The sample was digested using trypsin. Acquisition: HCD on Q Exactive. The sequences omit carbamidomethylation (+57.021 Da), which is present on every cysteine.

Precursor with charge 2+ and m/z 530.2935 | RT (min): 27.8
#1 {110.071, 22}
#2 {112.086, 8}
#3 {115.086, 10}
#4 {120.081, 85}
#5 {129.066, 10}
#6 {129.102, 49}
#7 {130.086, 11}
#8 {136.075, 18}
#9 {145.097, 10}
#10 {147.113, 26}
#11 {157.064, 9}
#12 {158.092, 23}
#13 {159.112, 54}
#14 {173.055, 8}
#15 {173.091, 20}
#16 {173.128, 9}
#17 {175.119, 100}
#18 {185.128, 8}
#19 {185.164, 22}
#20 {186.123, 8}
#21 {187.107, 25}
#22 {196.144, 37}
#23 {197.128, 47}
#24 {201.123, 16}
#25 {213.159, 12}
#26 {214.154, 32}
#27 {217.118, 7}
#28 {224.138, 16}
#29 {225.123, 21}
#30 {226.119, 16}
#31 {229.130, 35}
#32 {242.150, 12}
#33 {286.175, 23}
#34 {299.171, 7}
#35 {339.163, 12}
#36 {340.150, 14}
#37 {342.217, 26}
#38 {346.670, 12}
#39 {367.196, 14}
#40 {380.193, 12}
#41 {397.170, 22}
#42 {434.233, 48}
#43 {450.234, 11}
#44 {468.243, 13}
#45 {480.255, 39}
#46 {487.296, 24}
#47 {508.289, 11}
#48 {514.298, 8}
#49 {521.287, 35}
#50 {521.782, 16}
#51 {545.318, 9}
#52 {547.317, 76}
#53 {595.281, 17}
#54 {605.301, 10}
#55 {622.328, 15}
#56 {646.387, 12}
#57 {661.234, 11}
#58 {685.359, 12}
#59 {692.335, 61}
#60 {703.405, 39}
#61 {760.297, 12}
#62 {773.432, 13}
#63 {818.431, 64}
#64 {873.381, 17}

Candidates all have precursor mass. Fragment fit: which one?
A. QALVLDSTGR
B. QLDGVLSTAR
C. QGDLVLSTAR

B - QLDGVLSTAR. Counting the matched b and y ions gives 1 for A, 7 for B and 4 for C.

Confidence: 0.99
What each peak is:
m/z 175.119: y1+
m/z 434.233: y4+
m/z 547.317: y5+
m/z 646.387: y6+
m/z 703.405: y7+
m/z 818.431: y8+
m/z 242.150: b2+
m/z 158.092: y1-NH3+
m/z 229.130: y2-NH3+
m/z 224.138: b2-H2O+
m/z 225.123: b2-NH3+
m/z 339.163: b3-H2O+
m/z 340.150: b3-NH3+
m/z 397.170: b4-NH3+
m/z 214.154: a2+
m/z 521.287: parent-H2O++
m/z 521.782: parent-NH3++
m/z 112.086: immonium R-NH3